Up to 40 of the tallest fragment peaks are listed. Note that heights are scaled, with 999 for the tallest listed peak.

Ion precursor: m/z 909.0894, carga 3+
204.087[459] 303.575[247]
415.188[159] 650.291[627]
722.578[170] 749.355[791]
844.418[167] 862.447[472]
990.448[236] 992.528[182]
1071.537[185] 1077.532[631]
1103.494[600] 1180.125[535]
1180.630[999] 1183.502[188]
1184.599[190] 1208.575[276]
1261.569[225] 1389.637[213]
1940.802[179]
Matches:
  SDDSSRNEVISAQQMSQIVSC(+57.02)EVR (confidence 90%)
Modified residues: carbamidomethylation on C21; Calculated monoisotopic mass: 2724.2443 Da; Precursor mass error: +0.8 ppm; Explained intensity: 50%; Backbone bonds with an ion: 8 of 23; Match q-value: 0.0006; Taxon: Homo sapiens; Neutral mass: 2724.246 Da
Fragment assignments: y6 at 749.355 | y9 at 1077.532 | y5 at 650.291 | b10 at 1103.494 | y7 at 862.447 | y10 at 1208.575 | b12 at 1261.569 | b13 at 1389.637

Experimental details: The sample originates from Homo sapiens. Recorded for this sample: material: aortic valve leaflet; extract: 4 M guanidine hydrochloride extract (core matrisome), deglycosylated. Digestion protease: trypsin. Acquisition details: instrument Q Exactive HF, fragmentation HCD.